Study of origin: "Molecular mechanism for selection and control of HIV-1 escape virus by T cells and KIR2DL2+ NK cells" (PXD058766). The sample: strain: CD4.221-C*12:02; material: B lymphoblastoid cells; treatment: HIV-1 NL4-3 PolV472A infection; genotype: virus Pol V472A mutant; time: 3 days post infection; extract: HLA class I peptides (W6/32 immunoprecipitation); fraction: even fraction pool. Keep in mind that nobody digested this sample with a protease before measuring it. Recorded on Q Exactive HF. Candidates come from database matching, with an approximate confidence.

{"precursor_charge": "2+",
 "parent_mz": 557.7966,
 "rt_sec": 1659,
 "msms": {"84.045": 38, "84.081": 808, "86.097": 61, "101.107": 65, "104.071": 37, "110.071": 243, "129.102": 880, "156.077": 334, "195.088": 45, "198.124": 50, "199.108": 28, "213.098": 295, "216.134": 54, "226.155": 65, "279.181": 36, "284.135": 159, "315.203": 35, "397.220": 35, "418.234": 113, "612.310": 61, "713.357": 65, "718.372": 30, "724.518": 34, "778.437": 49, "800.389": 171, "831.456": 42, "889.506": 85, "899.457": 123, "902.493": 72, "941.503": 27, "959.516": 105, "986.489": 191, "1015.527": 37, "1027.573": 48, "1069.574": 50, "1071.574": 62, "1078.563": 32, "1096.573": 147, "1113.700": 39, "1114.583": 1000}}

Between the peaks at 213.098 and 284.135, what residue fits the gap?
Measured gap 71.037 versus residue mass 71.037: a match to alanine (A).

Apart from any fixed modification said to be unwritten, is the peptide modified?
No.

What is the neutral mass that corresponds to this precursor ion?
Mass (neutral) 1113.579 Da, computed as (m/z − 1.00728) × 2.

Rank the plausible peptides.
KSVSTTNIAGH 0.99

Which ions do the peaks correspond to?
84.081 (imm. K-17); 86.097 (imm. L/I); 101.107 (a1); 110.071 (imm. H); 156.077 (y1); 195.088 (y2-18); 198.124 (b2-18); 199.108 (b2-17); 213.098 (y2); 216.134 (b2); 284.135 (y3); 315.203 (b3); 397.220 (y4); 612.310 (y6); 713.357 (y7); 718.372 (b7); 800.389 (y8); 831.456 (b8); 899.457 (y9); 902.493 (b9); 941.503 (b10-18); 959.516 (b10); 986.489 (y10); 1114.583 (prec)

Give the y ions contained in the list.
y1, y2, y3, y4, y6, y7, y8, y9 and y10.

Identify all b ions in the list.
b2, b3, b7, b8, b9 and b10.

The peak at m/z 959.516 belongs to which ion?
The peak at m/z 959.516 is the ion b10, which here means the first 10 residues (KSVSTTNIAG), charge 1+.

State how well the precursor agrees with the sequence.
Referenced to the computed m/z of 557.7962, the error is +0.7 ppm.